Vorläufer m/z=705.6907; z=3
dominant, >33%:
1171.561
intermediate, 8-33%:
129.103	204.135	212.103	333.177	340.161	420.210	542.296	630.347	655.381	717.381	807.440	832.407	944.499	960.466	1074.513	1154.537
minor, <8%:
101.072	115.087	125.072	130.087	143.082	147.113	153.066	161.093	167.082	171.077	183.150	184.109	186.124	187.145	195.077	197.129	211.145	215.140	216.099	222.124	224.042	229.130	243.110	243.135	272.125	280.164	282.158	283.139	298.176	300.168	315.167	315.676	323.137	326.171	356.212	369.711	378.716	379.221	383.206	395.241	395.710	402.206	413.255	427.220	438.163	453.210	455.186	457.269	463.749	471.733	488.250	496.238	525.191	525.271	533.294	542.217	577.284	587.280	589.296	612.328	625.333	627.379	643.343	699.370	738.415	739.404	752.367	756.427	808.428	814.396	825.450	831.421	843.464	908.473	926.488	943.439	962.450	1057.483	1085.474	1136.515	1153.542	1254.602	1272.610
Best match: NGKLEITSTPNQDSPLSEGK
How sure: 0.99
Mods: none; Theoretical neutral mass: 2114.0491 Da; Intensity explained: 84%; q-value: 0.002; Species: Bacillus subtilis; Peptide ends: one end was not made by the enzyme
Ions assigned:
101.07: immonium Q
129.10: y1-H2O+
130.09: y1-NH3+
147.11: y1+
183.15: internal PL-CO
184.11: internal PN-CO
186.12: y2-H2O+
187.15: internal IT-CO
197.13: internal IT-H2O
204.14: y2+
211.15: internal PL
212.10: internal PN
215.14: internal IT
243.11: internal NQ
243.14: internal LE
280.16: internal SPL-H2O
282.16: b3-H2O+
283.14: b3-NH3+
298.18: internal SPL
300.17: b3+
315.17: y3-H2O+
315.68: y6++
333.18: y3+
340.16: internal PNQ
369.71: b7-H2O++
378.72: b7++
395.24: b4-H2O+
413.26: b4+
420.21: y4+
427.22: internal PLSE
455.19: internal PNQD
457.27: internal LEIT
463.75: b9-H2O++
471.73: y9-H2O++
525.27: b5-NH3+
533.29: y5+
542.30: b5+
577.28: y11-H2O++
630.35: y6+
655.38: b6+
699.37: y7-H2O+
717.38: y7+
738.42: b7-H2O+
739.40: b7-NH3+
756.43: b7+
814.40: y8-H2O+
825.45: b8-H2O+
832.41: y8+
843.46: b8+
926.49: b9-H2O+
943.44: y9-NH3+
944.50: b9+
960.47: y9+
1057.48: y10-NH3+
1074.51: y10+
1153.54: y11-H2O+
1154.54: y11-NH3+
1171.56: y11+
1254.60: y12-H2O+
1272.61: y12+

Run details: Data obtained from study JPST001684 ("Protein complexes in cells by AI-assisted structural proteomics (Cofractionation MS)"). Origin (species): Bacillus subtilis subsp. subtilis str. 168. Recorded for this sample: strain: 168. Cleaved with trypsin. The instrument in this experiment was Q Exactive.